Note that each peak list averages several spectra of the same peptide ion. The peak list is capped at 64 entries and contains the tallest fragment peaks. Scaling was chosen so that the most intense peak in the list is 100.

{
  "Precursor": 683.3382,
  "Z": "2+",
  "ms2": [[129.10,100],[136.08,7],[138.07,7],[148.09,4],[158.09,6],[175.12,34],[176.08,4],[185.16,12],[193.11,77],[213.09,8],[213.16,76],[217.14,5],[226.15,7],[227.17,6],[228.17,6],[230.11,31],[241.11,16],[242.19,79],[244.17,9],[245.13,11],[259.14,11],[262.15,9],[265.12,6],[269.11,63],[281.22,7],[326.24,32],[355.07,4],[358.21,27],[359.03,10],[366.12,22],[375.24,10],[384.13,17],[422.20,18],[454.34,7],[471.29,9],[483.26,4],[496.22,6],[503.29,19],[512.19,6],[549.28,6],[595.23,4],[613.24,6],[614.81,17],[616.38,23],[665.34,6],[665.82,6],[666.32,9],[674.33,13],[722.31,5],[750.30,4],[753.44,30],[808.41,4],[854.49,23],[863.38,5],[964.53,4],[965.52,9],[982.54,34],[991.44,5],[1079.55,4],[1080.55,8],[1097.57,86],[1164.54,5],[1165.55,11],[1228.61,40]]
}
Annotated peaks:
175.12,y(1) +R
262.15,y(2) +S
375.24,y(3) +L
503.29,y(4) +Q
616.38,y(5) +L
753.44,y(6) +H
854.49,y(7) +T
982.54,y(8) +Q
1097.57,y(9) +D
549.28,y(9)²⁺
1228.61,y(10) +M
614.81,y(10)²⁺
269.11,b(2) +HM
384.13,b(3) +D
512.19,b(4) +Q
613.24,b(5) +T
750.30,b(6) +H
863.38,b(7) +L
991.44,b(8) +Q
496.22,b(8)²⁺
158.09,y(1)-NH3
358.21,y(3)-NH3
964.53,y(8)-H2O
965.52,y(8)-NH3
483.26,y(8)-NH3²⁺
1079.55,y(9)-H2O
1080.55,y(9)-NH3
366.12,b(3)-H2O
595.23,b(5)-H2O
241.11,a(2)
722.31,a(6)
674.33,precursor-H2O²⁺
230.11,QT internal
Peptide call: HMDQTHLQLSR - 0.99
Modified residues: none
Calculated mass: 1364.6619 Da
Bonds covered: 10 of 10
Protein match: Thymidylate synthase (thyA, P0A884)
Protein positions: 212-222

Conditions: The origin of the sample is Escherichia coli. Which fragmentation method? HCD.